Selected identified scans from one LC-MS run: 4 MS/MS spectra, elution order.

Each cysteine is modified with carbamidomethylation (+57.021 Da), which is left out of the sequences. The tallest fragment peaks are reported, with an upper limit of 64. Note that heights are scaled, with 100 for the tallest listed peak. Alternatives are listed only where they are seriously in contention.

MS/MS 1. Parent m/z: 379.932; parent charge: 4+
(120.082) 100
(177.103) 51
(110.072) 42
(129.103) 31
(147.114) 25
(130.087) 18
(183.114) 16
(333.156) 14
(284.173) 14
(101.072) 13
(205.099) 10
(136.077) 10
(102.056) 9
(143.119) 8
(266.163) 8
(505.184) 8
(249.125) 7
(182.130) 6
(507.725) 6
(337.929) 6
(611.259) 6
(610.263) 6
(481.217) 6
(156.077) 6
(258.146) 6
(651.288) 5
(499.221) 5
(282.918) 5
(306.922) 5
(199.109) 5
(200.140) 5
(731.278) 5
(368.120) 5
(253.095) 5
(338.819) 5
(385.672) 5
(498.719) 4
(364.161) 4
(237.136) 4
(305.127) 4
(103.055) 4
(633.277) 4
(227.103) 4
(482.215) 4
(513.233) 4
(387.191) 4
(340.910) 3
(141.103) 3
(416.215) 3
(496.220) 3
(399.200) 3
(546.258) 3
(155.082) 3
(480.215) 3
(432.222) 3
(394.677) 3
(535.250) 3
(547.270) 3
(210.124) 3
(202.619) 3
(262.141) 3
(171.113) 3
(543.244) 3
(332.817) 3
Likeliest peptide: GFQVAPEHHN(deam)DHK
Confidence: 99%
Calculated monoisotopic mass: 1515.6855 Da
Matched intensity: 74%
Taxon: Homo sapiens
Peaks accounted for:
(120.082) 100 "F immonium"
(177.103) 51 "a_2"
(110.072) 42 "H immonium"
(129.103) 31 "y_1-H2O"
(147.114) 25 "y_1"
(130.087) 18 "y_1-NH3"
(183.114) 16 "unassigned"
(333.156) 14 "b_3"
(284.173) 14 "y_2"
(101.072) 13 "Q immonium"
(205.099) 10 "b_2"
(136.077) 10 "unassigned"
(102.056) 9 "E immonium"
(143.119) 8 "VA-CO internal"
(266.163) 8 "y_2-H2O"
(505.184) 8 "HHN(deam)D internal"
(249.125) 7 "unassigned"
(182.130) 6 "unassigned"
(507.725) 6 "y_8++"
(337.929) 6 "unassigned"
(611.259) 6 "unassigned"
(610.263) 6 "unassigned"
(481.217) 6 "unassigned"
(156.077) 6 "unassigned"
(258.146) 6 "unassigned"
(651.288) 5 "y_5"
(499.221) 5 "y_8-H2O++ iso1"
(282.918) 5 "unassigned"
(306.922) 5 "unassigned"
(199.109) 5 "PE-CO internal"
(200.140) 5 "unassigned"
(731.278) 5 "PEHHN(deam)D internal"
(368.120) 5 "HN(deam)D internal"
(253.095) 5 "HN(deam) internal"
(338.819) 5 "y_8+++"
(385.672) 5 "y_6-H2O++"
(498.719) 4 "y_8-H2O++"
(364.161) 4 "PEH internal"
(237.136) 4 "unassigned"
(305.127) 4 "unassigned"
(103.055) 4 "unassigned"
(633.277) 4 "y_5-H2O"
(227.103) 4 "PE internal"
(482.215) 4 "unassigned"
(513.233) 4 "unassigned"
(387.191) 4 "unassigned"
(340.910) 3 "unassigned"
(141.103) 3 "unassigned"
(416.215) 3 "unassigned"
(496.220) 3 "y_4-H2O"
(399.200) 3 "y_3"
(546.258) 3 "unassigned"
(155.082) 3 "unassigned"
(480.215) 3 "unassigned"
(432.222) 3 "b_4"
(394.677) 3 "y_6++"
(535.250) 3 "unassigned"
(547.270) 3 "unassigned"
(210.124) 3 "unassigned"
(202.619) 3 "unassigned"
(262.141) 3 "unassigned"
(171.113) 3 "VA internal"
(543.244) 3 "y_9++"
(332.817) 3 "unassigned"

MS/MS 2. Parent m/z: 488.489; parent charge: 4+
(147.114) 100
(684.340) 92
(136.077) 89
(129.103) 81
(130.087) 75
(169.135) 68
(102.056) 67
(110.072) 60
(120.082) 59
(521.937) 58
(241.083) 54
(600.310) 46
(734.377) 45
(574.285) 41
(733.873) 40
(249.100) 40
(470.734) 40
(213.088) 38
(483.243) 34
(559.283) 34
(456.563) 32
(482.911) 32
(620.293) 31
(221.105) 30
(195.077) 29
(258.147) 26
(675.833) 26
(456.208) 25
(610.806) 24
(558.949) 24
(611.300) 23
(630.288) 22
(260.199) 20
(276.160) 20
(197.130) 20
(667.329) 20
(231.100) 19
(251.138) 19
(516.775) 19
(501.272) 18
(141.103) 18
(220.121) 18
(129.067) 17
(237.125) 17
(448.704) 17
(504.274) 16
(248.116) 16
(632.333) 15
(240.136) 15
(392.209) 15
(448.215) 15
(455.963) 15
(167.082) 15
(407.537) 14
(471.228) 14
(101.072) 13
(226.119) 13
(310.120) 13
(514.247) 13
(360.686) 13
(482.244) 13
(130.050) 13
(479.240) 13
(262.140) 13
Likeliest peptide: EEEPVFTRQDSNRSEK
Confidence: 90%
Calculated monoisotopic mass: 1949.9079 Da
Matched intensity: 43%
Taxon: Homo sapiens
Peaks accounted for:
(147.114) 100 "y_1"
(684.340) 92 "y_11++"
(136.077) 89 "unassigned"
(129.103) 81 "y_1-H2O"
(130.087) 75 "y_1-NH3"
(169.135) 68 "unassigned"
(102.056) 67 "a_1"
(110.072) 60 "unassigned"
(120.082) 59 "F immonium"
(521.937) 58 "y_13+++"
(241.083) 54 "b_2-H2O"
(600.310) 46 "unassigned"
(734.377) 45 "y_12++ iso1"
(574.285) 41 "unassigned"
(733.873) 40 "y_12++"
(249.100) 40 "unassigned"
(470.734) 40 "unassigned"
(213.088) 38 "unassigned"
(483.243) 34 "unassigned"
(559.283) 34 "unassigned"
(456.563) 32 "y_11+++"
(482.911) 32 "unassigned"
(620.293) 31 "unassigned"
(221.105) 30 "unassigned"
(195.077) 29 "unassigned"
(258.147) 26 "y_2-H2O"
(675.833) 26 "y_11-NH3++"
(456.208) 25 "unassigned"
(610.806) 24 "y_10++"
(558.949) 24 "unassigned"
(611.300) 23 "unassigned"
(630.288) 22 "unassigned"
(260.199) 20 "unassigned"
(276.160) 20 "y_2"
(197.130) 20 "unassigned"
(667.329) 20 "unassigned"
(231.100) 19 "a_2"
(251.138) 19 "unassigned"
(516.775) 19 "unassigned"
(501.272) 18 "unassigned"
(141.103) 18 "unassigned"
(220.121) 18 "unassigned"
(129.067) 17 "unassigned"
(237.125) 17 "unassigned"
(448.704) 17 "unassigned"
(504.274) 16 "unassigned"
(248.116) 16 "unassigned"
(632.333) 15 "unassigned"
(240.136) 15 "unassigned"
(392.209) 15 "unassigned"
(448.215) 15 "unassigned"
(455.963) 15 "unassigned"
(167.082) 15 "unassigned"
(407.537) 14 "y_10+++"
(471.228) 14 "unassigned"
(101.072) 13 "Q immonium"
(226.119) 13 "unassigned"
(310.120) 13 "unassigned"
(514.247) 13 "unassigned"
(360.686) 13 "y_6++"
(482.244) 13 "unassigned"
(130.050) 13 "unassigned"
(479.240) 13 "unassigned"
(262.140) 13 "unassigned"

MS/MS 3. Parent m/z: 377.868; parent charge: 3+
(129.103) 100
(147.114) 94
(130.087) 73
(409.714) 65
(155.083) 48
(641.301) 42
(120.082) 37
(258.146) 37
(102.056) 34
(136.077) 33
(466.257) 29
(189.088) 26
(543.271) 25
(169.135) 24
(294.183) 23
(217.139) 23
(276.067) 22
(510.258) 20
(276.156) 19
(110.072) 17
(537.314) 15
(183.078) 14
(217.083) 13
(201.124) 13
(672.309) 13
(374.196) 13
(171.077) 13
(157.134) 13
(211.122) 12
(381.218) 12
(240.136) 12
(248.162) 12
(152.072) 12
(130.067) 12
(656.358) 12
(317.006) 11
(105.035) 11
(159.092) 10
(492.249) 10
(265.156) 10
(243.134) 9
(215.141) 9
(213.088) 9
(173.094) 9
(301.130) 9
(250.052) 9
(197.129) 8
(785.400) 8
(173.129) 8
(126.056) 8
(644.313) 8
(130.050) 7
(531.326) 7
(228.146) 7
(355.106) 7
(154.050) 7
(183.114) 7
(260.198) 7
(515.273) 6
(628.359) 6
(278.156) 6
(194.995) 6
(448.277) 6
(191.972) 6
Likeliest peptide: EALARWEEK
Confidence: 99%
Calculated monoisotopic mass: 1130.5720 Da
Matched intensity: 44%
Taxon: Homo sapiens
Peaks accounted for:
(129.103) 100 "y_1-H2O"
(147.114) 94 "y_1"
(130.087) 73 "y_1-NH3"
(409.714) 65 "y_6++"
(155.083) 48 "unassigned"
(641.301) 42 "unassigned"
(120.082) 37 "unassigned"
(258.146) 37 "y_2-H2O"
(102.056) 34 "a_1"
(136.077) 33 "unassigned"
(466.257) 29 "y_7++"
(189.088) 26 "unassigned"
(543.271) 25 "ARWE internal"
(169.135) 24 "unassigned"
(294.183) 23 "unassigned"
(217.139) 23 "unassigned"
(276.067) 22 "unassigned"
(510.258) 20 "unassigned"
(276.156) 19 "y_2"
(110.072) 17 "unassigned"
(537.314) 15 "unassigned"
(183.078) 14 "b_2-H2O"
(217.083) 13 "unassigned"
(201.124) 13 "unassigned"
(672.309) 13 "unassigned"
(374.196) 13 "y_5++"
(171.077) 13 "unassigned"
(157.134) 13 "unassigned"
(211.122) 12 "unassigned"
(381.218) 12 "unassigned"
(240.136) 12 "unassigned"
(248.162) 12 "unassigned"
(152.072) 12 "unassigned"
(130.067) 12 "y_2-NH3++"
(656.358) 12 "unassigned"
(317.006) 11 "unassigned"
(105.035) 11 "unassigned"
(159.092) 10 "W immonium"
(492.249) 10 "unassigned"
(265.156) 10 "unassigned"
(243.134) 9 "unassigned"
(215.141) 9 "unassigned"
(213.088) 9 "unassigned"
(173.094) 9 "a_2"
(301.130) 9 "unassigned"
(250.052) 9 "unassigned"
(197.129) 8 "unassigned"
(785.400) 8 "unassigned"
(173.129) 8 "unassigned"
(126.056) 8 "unassigned"
(644.313) 8 "unassigned"
(130.050) 7 "unassigned"
(531.326) 7 "unassigned"
(228.146) 7 "unassigned"
(355.106) 7 "unassigned"
(154.050) 7 "unassigned"
(183.114) 7 "unassigned"
(260.198) 7 "unassigned"
(515.273) 6 "unassigned"
(628.359) 6 "unassigned"
(278.156) 6 "unassigned"
(194.995) 6 "unassigned"
(448.277) 6 "unassigned"
(191.972) 6 "unassigned"

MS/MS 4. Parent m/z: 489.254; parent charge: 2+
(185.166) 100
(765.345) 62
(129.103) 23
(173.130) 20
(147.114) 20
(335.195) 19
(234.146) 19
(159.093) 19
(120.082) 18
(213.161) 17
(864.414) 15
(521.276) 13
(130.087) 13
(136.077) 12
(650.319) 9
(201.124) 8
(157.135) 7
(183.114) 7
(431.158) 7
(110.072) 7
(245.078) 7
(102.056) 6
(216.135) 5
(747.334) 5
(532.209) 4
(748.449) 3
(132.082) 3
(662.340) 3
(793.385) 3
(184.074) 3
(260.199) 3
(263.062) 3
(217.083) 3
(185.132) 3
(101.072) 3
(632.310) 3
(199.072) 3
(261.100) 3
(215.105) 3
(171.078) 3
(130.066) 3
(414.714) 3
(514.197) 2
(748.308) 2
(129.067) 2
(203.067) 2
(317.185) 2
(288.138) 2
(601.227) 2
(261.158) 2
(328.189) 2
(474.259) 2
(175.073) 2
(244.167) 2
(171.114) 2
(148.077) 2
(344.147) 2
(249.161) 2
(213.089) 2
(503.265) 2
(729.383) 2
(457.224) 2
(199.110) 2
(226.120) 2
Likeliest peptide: LVDEWTSK
Confidence: 99%
Calculated monoisotopic mass: 976.4866 Da
Matched intensity: 71%
Taxon: Homo sapiens
Peaks accounted for:
(185.166) 100 "a_2"
(765.345) 62 "y_6"
(129.103) 23 "y_1-H2O"
(173.130) 20 "unassigned"
(147.114) 20 "y_1"
(335.195) 19 "y_3"
(234.146) 19 "y_2"
(159.093) 19 "W immonium"
(120.082) 18 "unassigned"
(213.161) 17 "b_2"
(864.414) 15 "y_7"
(521.276) 13 "y_4"
(130.087) 13 "y_1-NH3"
(136.077) 12 "unassigned"
(650.319) 9 "y_5"
(201.124) 8 "unassigned"
(157.135) 7 "unassigned"
(183.114) 7 "unassigned"
(431.158) 7 "DEW internal"
(110.072) 7 "unassigned"
(245.078) 7 "DE internal"
(102.056) 6 "E immonium"
(216.135) 5 "y_2-H2O"
(747.334) 5 "y_6-H2O"
(532.209) 4 "DEWT internal"
(748.449) 3 "unassigned"
(132.082) 3 "unassigned"
(662.340) 3 "unassigned"
(793.385) 3 "unassigned"
(184.074) 3 "unassigned"
(260.199) 3 "unassigned"
(263.062) 3 "unassigned"
(217.083) 3 "DE-CO internal"
(185.132) 3 "unassigned"
(101.072) 3 "unassigned"
(632.310) 3 "y_5-H2O"
(199.072) 3 "unassigned"
(261.100) 3 "unassigned"
(215.105) 3 "VD internal"
(171.078) 3 "unassigned"
(130.066) 3 "unassigned"
(414.714) 3 "unassigned"
(514.197) 2 "unassigned"
(748.308) 2 "unassigned"
(129.067) 2 "unassigned"
(203.067) 2 "unassigned"
(317.185) 2 "y_3-H2O"
(288.138) 2 "WT internal"
(601.227) 2 "unassigned"
(261.158) 2 "unassigned"
(328.189) 2 "b_3"
(474.259) 2 "unassigned"
(175.073) 2 "unassigned"
(244.167) 2 "unassigned"
(171.114) 2 "unassigned"
(148.077) 2 "unassigned"
(344.147) 2 "VDE internal"
(249.161) 2 "unassigned"
(213.089) 2 "unassigned"
(503.265) 2 "y_4-H2O"
(729.383) 2 "unassigned"
(457.224) 2 "unassigned"
(199.110) 2 "unassigned"
(226.120) 2 "unassigned"

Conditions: Taxonomy: Homo sapiens. The proteins underwent trypsin digestion. Dissociation method: HCD.